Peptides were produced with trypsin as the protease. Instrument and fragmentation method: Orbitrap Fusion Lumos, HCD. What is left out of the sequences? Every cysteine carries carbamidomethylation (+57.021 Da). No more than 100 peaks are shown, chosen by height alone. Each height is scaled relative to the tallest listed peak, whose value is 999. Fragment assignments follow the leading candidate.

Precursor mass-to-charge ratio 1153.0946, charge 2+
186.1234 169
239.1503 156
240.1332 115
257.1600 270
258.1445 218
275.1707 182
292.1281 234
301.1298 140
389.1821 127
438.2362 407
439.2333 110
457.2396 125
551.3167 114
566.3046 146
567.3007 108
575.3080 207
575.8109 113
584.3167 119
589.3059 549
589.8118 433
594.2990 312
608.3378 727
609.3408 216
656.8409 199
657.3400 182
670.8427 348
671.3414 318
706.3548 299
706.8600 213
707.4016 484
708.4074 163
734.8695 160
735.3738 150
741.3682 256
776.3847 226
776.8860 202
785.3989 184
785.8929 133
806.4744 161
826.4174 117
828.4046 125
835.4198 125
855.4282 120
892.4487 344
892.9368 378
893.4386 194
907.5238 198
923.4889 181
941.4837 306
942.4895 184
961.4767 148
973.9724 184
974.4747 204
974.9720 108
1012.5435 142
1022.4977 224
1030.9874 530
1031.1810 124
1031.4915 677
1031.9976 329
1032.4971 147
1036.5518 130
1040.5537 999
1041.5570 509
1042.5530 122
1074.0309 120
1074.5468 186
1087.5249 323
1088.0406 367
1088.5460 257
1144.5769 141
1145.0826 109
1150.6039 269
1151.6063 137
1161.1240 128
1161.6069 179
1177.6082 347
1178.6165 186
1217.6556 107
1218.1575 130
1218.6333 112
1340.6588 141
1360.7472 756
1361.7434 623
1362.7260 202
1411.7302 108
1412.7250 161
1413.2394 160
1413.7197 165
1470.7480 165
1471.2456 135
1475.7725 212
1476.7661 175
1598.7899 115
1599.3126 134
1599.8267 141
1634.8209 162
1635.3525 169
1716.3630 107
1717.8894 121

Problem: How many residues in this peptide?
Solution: 21 amino acid residues.

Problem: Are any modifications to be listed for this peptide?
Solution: No, none to report.

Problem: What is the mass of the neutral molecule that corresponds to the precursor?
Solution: The value is 2304.175 Da, the product of (m/z − 1.00728) and 2.

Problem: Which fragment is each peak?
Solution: [(186.1234, "b2 +GK"), (257.1600, "b3 +A"), (457.2396, "b5 +EA"), (594.2990, "b6 +H"), (741.3682, "b7 +F"), (828.4046, "b8 +S"), (941.4837, "b9 +L"), (1040.5537, "b10 +V"), (1177.6082, "b11 +H"), (589.3059, "b11^2"), (1340.6588, "b12 +Y"), (670.8427, "b12^2"), (1411.7302, "b13 +A"), (706.3548, "b13^2"), (734.8695, "b14^2 +G"), (785.3989, "b15^2 +T"), (892.4487, "b17^2 +VD"), (973.9724, "b18^2 +Y"), (1030.9874, "b19^2 +N"), (1087.5249, "b20^2 +I"), (239.1503, "b3-18"), (240.1332, "b3-17"), (439.2333, "b5-18"), (923.4889, "b9-18"), (776.3847, "b15-18^2"), (826.4174, "b16-17^2"), (1022.4977, "b19-17^2"), (566.3046, "a6"), (258.1445, "internal GTV"), (292.1281, "internal YAG"), (301.1298, "internal HY"), (589.8118, "b11^2+i"), (671.3414, "b12^2+i"), (706.8600, "b13^2+i"), (735.3738, "b14^2+i"), (776.8860, "b15-18^2+i"), (942.4895, "b9+i"), (974.4747, "b18^2+i"), (974.9720, "b18^2+2i"), (1031.4915, "b19^2+i"), (1031.9976, "b19^2+2i"), (1032.4971, "b19^2+3i"), (1041.5570, "b10+i"), (1042.5530, "b10+2i"), (1178.6165, "b11+i"), (1412.7250, "b13+i"), (1413.7197, "b13+2i")]

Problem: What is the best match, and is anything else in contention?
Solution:
#1 GKAEAHFSLVHYAGTVDYNII (prob. 90%)

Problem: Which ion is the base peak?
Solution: The peak at m/z 1040.5537 is the ion b10, which here means the first 10 residues (GKAEAHFSLV), charge 1+.

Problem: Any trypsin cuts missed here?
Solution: 1, on the C-terminal side of K2.

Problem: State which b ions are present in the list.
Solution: b2, b3, b5, b6, b7, b8, b9, b10, b11, b12, b13, b14, b15, b17, b18, b19 and b20.